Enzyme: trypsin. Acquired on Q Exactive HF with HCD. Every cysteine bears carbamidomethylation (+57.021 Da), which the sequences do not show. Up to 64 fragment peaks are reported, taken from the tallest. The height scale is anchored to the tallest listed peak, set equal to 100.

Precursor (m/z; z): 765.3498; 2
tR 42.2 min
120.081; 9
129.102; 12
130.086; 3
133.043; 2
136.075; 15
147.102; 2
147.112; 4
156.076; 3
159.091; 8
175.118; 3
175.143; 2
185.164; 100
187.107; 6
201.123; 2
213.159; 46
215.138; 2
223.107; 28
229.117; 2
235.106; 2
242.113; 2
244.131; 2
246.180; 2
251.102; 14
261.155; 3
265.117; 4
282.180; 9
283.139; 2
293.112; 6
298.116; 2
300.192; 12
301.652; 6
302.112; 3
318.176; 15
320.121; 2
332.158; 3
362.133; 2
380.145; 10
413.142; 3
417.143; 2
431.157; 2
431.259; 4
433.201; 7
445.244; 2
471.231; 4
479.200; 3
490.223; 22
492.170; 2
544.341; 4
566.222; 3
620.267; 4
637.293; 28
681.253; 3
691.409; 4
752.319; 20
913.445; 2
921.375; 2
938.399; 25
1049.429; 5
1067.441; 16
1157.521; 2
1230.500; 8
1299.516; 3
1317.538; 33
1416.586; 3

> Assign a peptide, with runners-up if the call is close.
IVSYEWDFGDGNK - 0.99

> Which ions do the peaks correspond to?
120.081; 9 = imm(F)
129.102; 12 = y1-H2O
130.086; 3 = y1-NH3
133.043; 2 = unassigned
136.075; 15 = imm(Y)
147.102; 2 = unassigned
147.112; 4 = y1
156.076; 3 = unassigned
159.091; 8 = imm(W)
175.118; 3 = unassigned
175.143; 2 = unassigned
185.164; 100 = a2
187.107; 6 = internal VS
201.123; 2 = unassigned
213.159; 46 = b2
215.138; 2 = unassigned
223.107; 28 = internal SY-CO
229.117; 2 = unassigned
235.106; 2 = unassigned
242.113; 2 = unassigned
244.131; 2 = y2-NH3
246.180; 2 = unassigned
251.102; 14 = internal SY
261.155; 3 = y2
265.117; 4 = internal YE-CO
282.180; 9 = b3-H2O
283.139; 2 = unassigned
293.112; 6 = internal YE
298.116; 2 = unassigned
300.192; 12 = b3
301.652; 6 = unassigned
302.112; 3 = internal WD
318.176; 15 = y3
320.121; 2 = internal DFG
332.158; 3 = unassigned
362.133; 2 = internal SYE-H2O
380.145; 10 = internal SYE
413.142; 3 = internal EWD-H2O
417.143; 2 = unassigned
431.157; 2 = internal EWD
431.259; 4 = unassigned
433.201; 7 = y4
445.244; 2 = b4-H2O
471.231; 4 = unassigned
479.200; 3 = unassigned
490.223; 22 = y5
492.170; 2 = unassigned
544.341; 4 = unassigned
566.222; 3 = internal SYEW
620.267; 4 = y6-NH3
637.293; 28 = y6
681.253; 3 = unassigned
691.409; 4 = unassigned
752.319; 20 = y7
913.445; 2 = unassigned
921.375; 2 = y8-NH3
938.399; 25 = y8
1049.429; 5 = y9-H2O
1067.441; 16 = y9
1157.521; 2 = unassigned
1230.500; 8 = y10
1299.516; 3 = y11-H2O
1317.538; 33 = y11
1416.586; 3 = unassigned

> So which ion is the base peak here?
The annotation at m/z 185.164 is a2, which stands for the first 2 residues (IV), charge 1+, minus CO.

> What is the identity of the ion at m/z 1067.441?
Assignment for m/z 1067.441: y9, i.e. the last 9 residues (EWDFGDGNK), charge 1+.

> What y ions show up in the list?
y1, y2, y3, y4, y5, y6, y7, y8, y9, y10 and y11.

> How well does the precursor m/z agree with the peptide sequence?
m/z (calc) = 765.3490; error = +1.1 ppm.